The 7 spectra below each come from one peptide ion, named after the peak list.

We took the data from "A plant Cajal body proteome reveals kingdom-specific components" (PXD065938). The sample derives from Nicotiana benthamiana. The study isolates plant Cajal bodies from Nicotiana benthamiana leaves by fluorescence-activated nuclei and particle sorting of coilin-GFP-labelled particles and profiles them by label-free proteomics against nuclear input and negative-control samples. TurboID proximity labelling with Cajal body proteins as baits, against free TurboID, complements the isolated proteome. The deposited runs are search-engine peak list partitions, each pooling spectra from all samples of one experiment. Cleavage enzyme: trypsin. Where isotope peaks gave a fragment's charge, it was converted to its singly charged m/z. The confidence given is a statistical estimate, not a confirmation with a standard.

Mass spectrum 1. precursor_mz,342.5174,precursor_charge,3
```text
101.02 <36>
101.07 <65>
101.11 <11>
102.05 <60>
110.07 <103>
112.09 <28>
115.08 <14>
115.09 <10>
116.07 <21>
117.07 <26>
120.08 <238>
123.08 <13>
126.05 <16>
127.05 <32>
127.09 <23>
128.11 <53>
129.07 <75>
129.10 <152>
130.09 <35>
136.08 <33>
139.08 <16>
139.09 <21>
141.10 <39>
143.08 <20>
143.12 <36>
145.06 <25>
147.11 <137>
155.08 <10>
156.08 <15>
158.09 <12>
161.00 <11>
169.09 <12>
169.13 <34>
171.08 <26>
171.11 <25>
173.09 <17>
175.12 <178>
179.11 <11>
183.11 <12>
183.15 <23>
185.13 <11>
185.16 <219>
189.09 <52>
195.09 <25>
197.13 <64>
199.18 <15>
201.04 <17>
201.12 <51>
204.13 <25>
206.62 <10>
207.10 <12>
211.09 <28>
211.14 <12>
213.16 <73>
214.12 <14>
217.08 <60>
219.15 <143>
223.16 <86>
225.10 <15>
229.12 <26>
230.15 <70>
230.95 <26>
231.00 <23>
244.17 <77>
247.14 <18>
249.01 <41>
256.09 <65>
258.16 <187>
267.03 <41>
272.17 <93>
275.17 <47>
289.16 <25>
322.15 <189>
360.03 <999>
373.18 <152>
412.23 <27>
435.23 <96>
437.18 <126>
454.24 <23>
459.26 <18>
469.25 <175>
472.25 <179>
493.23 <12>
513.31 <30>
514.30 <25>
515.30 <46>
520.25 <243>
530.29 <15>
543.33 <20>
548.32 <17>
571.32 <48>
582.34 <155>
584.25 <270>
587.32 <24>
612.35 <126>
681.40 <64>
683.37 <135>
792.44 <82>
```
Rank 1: AGSEVLGHAGK [highly likely]
Mods: none
Formula: C43H72N14O15
Monoisotopic mass: 1024.5302 Da
Precursor mass error: +0.2 ppm
Measured neutral mass: 1024.530 Da
Fragment matches:
y1: 147.11
y2: 204.13
y3: 275.17
y4: 412.23
y4²⁺: 206.62
y5: 469.25
y6: 582.34
y7: 681.40
b2: 129.07
y1-H2O: 129.10
y1-NH3: 130.09
y8-H2O: 792.44
a2: 101.07
immonium K: 101.11
immonium E: 102.05
immonium H: 110.07

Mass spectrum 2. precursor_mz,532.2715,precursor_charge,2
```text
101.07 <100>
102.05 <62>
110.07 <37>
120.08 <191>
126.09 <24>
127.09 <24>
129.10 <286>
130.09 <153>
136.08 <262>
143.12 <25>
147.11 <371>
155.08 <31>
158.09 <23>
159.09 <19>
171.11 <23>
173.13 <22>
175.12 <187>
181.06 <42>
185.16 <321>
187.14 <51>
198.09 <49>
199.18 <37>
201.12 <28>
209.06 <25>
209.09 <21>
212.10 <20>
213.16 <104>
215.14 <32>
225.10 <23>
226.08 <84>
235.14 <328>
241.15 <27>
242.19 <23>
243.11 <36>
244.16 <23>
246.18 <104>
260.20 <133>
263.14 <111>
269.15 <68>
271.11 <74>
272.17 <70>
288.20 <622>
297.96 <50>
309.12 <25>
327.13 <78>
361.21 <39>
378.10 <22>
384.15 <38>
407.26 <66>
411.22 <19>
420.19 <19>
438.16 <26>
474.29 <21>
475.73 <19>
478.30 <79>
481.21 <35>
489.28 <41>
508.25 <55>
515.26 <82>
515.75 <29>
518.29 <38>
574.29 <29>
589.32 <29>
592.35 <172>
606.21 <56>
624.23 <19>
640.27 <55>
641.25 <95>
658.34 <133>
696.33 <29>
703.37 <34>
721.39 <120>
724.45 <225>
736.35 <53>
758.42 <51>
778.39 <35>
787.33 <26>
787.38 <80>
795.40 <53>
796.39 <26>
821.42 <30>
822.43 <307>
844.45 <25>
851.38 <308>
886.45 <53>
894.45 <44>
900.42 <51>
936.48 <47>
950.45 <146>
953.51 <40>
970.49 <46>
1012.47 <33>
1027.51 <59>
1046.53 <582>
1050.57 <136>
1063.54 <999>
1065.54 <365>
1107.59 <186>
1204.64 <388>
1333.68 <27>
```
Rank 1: IVDM[Oxidation]DIDVK [almost certain]
Mods: oxidation on M4
Formula: C45H78N10O17S
Monoisotopic mass: 1062.5267 Da
Precursor mass error: +1.6 ppm
Measured neutral mass: 1062.528 Da
Fragment matches:
y1: 147.11
y2: 246.18
y3: 361.21
y4: 474.29
y5: 589.32
y6: 736.35
y7: 851.38
y8: 950.45
y8²⁺: 475.73
b2: 213.16
y1-H2O: 129.10
y1-NH3: 130.09
y7-CH4SO: 787.38
y8-CH4SO: 886.45
a2: 185.16
precursor: 1063.54

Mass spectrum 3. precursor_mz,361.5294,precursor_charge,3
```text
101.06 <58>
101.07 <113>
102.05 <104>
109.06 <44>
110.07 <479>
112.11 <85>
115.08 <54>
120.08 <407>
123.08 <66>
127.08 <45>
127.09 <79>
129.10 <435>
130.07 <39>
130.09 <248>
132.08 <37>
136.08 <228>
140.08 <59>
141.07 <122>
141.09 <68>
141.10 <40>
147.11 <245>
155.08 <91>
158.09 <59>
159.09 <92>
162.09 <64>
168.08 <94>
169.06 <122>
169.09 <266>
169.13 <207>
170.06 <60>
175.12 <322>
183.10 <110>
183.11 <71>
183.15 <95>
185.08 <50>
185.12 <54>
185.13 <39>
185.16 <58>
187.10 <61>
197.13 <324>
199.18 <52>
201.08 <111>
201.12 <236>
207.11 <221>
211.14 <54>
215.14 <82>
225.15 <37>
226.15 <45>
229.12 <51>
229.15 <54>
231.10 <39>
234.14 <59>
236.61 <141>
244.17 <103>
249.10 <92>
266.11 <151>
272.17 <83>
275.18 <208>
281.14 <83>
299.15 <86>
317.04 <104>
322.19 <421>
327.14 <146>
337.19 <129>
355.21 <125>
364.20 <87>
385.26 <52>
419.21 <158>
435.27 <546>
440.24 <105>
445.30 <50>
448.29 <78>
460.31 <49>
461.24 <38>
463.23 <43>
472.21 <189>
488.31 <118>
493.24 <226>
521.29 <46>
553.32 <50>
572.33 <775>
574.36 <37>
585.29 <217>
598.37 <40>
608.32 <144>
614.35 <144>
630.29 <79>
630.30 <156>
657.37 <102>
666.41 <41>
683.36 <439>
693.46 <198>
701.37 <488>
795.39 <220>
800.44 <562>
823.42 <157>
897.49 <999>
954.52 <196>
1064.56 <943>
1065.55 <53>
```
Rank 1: QGPVEHIFR [almost certain]
Mods: none
Formula: C49H75N15O13
Monoisotopic mass: 1081.5669 Da
Precursor mass error: -0.5 ppm
Measured neutral mass: 1081.566 Da
Fragment matches:
y1: 175.12
y2: 322.19
y3: 435.27
y4: 572.33
y5: 701.37
y6: 800.44
y7: 897.49
y8: 954.52
y5-H2O: 683.36
b2-H2O: 168.08
b2-NH3: 169.06
b3-NH3: 266.11
b4-H2O: 364.20
b5-H2O: 493.24
b6-H2O: 630.30
a1: 101.07
a2: 158.09
int GP-CO: 127.09
int GP: 155.08
int PV-CO: 169.13
int PV: 197.13
int VE-CO: 201.12
int VE: 229.12
int PVEH: 463.23
immonium E: 102.05
immonium H: 110.07
immonium F: 120.08

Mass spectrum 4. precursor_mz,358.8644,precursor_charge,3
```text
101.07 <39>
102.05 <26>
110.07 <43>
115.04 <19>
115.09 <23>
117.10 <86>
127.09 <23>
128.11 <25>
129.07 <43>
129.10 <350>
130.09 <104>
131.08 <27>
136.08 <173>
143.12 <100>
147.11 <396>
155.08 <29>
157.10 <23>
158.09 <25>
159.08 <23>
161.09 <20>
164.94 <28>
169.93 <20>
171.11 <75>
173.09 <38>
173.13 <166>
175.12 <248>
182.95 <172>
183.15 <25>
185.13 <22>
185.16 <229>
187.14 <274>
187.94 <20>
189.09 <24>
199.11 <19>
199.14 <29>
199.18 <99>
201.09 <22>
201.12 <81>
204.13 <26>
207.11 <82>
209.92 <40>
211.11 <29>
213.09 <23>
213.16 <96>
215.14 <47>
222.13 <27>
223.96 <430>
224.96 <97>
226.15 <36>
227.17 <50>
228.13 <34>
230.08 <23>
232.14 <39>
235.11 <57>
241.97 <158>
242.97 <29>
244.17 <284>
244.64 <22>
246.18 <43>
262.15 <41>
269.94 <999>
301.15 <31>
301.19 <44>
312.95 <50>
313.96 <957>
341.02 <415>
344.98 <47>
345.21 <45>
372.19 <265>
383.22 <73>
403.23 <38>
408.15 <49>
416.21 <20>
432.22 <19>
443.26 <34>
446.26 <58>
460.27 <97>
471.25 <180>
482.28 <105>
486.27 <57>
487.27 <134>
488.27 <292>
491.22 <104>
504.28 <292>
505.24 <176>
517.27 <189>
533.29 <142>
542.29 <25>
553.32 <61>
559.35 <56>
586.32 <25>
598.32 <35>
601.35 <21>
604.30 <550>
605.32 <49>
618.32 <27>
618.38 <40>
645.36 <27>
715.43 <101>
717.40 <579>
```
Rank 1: KGDAVASTTPK [highly likely]
Mods: none
Formula: C45H79N13O17
Monoisotopic mass: 1073.5717 Da
Precursor mass error: -0.3 ppm
Measured neutral mass: 1073.571 Da
Fragment matches:
y1: 147.11
y2: 244.17
y3: 345.21
y4: 446.26
y5: 533.29
b3: 301.15
b4: 372.19
b5: 471.25
b6: 542.29
b9²⁺: 416.21
y1-H2O: 129.10
y1-NH3: 130.09
y2-H2O: 226.15
y6-H2O: 586.32
a5: 443.26

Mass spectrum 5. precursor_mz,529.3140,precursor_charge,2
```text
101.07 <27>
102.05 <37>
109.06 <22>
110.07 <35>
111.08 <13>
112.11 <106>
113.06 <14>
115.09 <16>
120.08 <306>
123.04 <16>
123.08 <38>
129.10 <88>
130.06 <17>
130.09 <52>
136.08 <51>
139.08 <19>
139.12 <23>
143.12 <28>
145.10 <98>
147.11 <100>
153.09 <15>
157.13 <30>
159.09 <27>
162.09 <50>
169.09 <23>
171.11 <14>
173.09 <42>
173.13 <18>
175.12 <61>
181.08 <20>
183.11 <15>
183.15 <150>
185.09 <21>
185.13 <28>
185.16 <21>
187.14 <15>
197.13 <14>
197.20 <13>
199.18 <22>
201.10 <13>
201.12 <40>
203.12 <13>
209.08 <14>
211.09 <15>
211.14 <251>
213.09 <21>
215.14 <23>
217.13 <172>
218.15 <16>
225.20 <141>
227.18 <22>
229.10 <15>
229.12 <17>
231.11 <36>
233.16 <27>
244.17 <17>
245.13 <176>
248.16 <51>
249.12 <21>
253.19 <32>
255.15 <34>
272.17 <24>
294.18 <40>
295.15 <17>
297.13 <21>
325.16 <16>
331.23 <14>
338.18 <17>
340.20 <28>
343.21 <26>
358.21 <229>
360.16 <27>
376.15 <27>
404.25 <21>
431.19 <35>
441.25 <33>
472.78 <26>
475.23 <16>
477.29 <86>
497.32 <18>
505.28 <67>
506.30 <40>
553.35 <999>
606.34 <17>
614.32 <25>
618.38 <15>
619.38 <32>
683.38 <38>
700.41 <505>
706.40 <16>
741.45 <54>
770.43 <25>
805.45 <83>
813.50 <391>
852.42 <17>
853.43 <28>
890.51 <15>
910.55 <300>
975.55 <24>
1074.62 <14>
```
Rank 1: FPLFPLAPR [almost certain]
Mods: none
Formula: C54H80N12O10
Monoisotopic mass: 1056.6120 Da
Precursor mass error: +1.3 ppm
Measured neutral mass: 1056.613 Da
Fragment matches:
y1: 175.12
y2: 272.17
y3: 343.21
y5: 553.35
y6: 700.41
y7: 813.50
y8: 910.55
b2: 245.13
b3: 358.21
b4: 505.28
y2-NH3: 255.15
b3-H2O: 340.20
a2: 217.13
a4: 477.29
int LA-CO: 157.13
int PL-CO: 183.15
int LA: 185.13
int PL: 211.14
immonium F: 120.08

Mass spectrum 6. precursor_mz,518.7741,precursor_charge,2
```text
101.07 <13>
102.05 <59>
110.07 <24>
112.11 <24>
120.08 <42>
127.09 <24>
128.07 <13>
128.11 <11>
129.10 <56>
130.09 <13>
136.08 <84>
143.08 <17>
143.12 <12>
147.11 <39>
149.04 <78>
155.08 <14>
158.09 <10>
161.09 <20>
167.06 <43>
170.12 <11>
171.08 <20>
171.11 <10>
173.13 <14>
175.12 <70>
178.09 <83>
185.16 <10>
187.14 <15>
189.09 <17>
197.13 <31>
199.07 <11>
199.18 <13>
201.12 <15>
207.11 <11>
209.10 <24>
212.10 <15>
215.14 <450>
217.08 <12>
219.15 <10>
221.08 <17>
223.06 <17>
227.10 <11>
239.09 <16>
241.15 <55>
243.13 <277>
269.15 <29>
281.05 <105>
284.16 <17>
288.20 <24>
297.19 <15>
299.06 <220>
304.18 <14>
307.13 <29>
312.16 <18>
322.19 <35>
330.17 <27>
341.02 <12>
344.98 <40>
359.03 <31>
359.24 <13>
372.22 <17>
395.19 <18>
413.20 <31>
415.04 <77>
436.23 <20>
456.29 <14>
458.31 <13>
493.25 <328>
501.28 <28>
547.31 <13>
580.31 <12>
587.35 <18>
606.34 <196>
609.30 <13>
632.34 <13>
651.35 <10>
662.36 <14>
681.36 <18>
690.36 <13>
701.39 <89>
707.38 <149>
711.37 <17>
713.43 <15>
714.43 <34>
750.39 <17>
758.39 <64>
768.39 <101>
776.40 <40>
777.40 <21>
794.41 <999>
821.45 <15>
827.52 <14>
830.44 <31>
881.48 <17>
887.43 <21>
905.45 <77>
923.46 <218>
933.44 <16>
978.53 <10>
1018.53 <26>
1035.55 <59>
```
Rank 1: LESTLGNFR [almost certain]
Mods: none
Formula: C45H73N13O15
Monoisotopic mass: 1035.5349 Da
Precursor mass error: -1.2 ppm
Measured neutral mass: 1035.534 Da
Fragment matches:
y1: 175.12
y2: 322.19
y3: 436.23
y4: 493.25
y5: 606.34
y6: 707.38
y7: 794.41
y8: 923.46
b2: 243.13
b3: 330.17
y1-NH3: 158.09
y2-H2O: 304.18
y7-H2O: 776.40
y7-NH3: 777.40
y8-H2O: 905.45
b3-H2O: 312.16
b4-H2O: 413.20
a2: 215.14
int LG-CO: 143.12
int ST-CO: 161.09
int ST-H2O: 171.08
int LG: 171.11
int ST: 189.09
int ES-H2O: 199.07
int ES: 217.08
immonium E: 102.05
immonium F: 120.08

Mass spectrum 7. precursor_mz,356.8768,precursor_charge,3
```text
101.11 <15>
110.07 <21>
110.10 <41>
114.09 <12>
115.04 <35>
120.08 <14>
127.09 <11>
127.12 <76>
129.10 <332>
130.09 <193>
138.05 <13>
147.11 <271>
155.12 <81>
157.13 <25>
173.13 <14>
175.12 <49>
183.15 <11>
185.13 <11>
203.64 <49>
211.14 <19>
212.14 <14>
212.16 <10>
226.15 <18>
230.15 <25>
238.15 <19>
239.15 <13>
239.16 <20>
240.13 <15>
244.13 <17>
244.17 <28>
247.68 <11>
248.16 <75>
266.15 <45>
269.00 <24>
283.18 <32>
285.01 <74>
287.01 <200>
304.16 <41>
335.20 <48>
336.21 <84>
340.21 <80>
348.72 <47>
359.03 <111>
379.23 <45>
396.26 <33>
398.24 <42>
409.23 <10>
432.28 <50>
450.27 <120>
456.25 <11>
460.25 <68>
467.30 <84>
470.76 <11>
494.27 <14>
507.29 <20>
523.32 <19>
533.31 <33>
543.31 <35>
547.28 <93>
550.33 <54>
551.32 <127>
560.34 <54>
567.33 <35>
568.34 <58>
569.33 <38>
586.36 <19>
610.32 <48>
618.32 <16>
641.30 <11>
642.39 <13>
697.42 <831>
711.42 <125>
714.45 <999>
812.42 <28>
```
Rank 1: KKPPASGVER [highly likely]
Mods: none
Formula: C46H81N15O14
Monoisotopic mass: 1067.6087 Da
Precursor mass error: -0.2 ppm
Measured neutral mass: 1067.609 Da
Fragment matches:
y1: 175.12
y2: 304.16
y4: 460.25
y5: 547.28
y6: 618.32
y8: 812.42
y9²⁺: 470.76
b2²⁺: 129.10
b4²⁺: 226.15
a1: 101.11